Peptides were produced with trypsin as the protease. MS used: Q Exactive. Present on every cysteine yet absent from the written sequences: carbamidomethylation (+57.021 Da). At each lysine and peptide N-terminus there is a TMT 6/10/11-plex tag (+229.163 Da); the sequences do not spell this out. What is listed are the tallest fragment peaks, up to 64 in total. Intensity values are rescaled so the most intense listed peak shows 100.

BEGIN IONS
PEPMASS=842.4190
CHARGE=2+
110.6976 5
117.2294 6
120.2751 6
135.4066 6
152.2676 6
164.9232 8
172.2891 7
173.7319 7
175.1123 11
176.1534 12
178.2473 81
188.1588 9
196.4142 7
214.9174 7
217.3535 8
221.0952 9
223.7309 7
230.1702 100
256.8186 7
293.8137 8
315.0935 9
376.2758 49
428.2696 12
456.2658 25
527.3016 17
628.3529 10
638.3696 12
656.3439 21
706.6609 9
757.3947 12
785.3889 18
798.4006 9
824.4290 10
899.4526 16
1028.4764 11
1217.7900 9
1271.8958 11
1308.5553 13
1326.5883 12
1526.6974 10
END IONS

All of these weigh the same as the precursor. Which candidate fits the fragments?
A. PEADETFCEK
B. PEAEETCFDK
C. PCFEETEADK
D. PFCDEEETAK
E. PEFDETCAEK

B.

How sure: confident, 99%
Explained peaks: whole tag (230.1702); y1 (376.2758); a2 (428.2696); b2 (456.2658); b3 (527.3016); a4 (628.3529); y3 (638.3696); b4 (656.3439); a5 (757.3947); b5 (785.3889); y4 (798.4006); y5 (899.4526); b9 (1308.5553)